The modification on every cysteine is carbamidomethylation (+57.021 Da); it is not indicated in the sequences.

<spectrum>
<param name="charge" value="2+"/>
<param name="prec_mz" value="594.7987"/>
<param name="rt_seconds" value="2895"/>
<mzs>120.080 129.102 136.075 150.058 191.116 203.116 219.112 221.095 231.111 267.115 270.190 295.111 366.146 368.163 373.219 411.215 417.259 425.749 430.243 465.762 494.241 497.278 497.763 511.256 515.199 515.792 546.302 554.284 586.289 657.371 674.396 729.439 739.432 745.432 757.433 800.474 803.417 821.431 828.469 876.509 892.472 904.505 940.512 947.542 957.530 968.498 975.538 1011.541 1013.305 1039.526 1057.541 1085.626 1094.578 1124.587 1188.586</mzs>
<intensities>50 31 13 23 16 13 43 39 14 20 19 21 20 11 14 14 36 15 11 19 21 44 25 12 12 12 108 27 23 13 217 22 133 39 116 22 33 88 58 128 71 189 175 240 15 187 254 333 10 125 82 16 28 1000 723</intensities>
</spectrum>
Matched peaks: {"y1": 150.058, "y2": 221.095, "y3": 368.163, "y4": 515.199, "b2": 270.190, "b3": 417.259, "b4": 546.302, "b5": 674.396, "b6": 821.431, "b6++": 411.215, "b7": 968.498, "b5-NH3": 657.371, "b6-CH4SO": 757.433, "b6-H2O": 803.417, "b7-CH4SO": 904.505, "b8-CH4SO": 975.538, "p-NH3++": 586.289, "p": 1188.586, "imm. F": 120.080}
Peptide matches:
* RIFEKM[Oxidation]FAM (0.99)
Formula: C54H85N13O13S2 | Monoisotopic mass: 1187.5831 Da | Mass error: -0.2 ppm | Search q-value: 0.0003 | Protein: Nck-associated protein 1-like (NCKAP1L, P55160) | Location: 546-554 | Neutral mass: 1187.583 Da | Order not shown by the fragments: R1-I2

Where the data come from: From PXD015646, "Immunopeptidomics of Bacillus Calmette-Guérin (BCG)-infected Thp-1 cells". Sample conditions: organism: Homo sapiens infected with Mycobacterium bovis BCG; strain: THP-1; material: macrophage-like cells (PMA-differentiated); treatment: infection with BCG-GFP; extract: HLA class I-bound peptides (W6/32 immunoprecipitation); fraction: pooled odd HPLC fractions. Prep note: protease digestion skipped. The instrument was Orbitrap Fusion Lumos.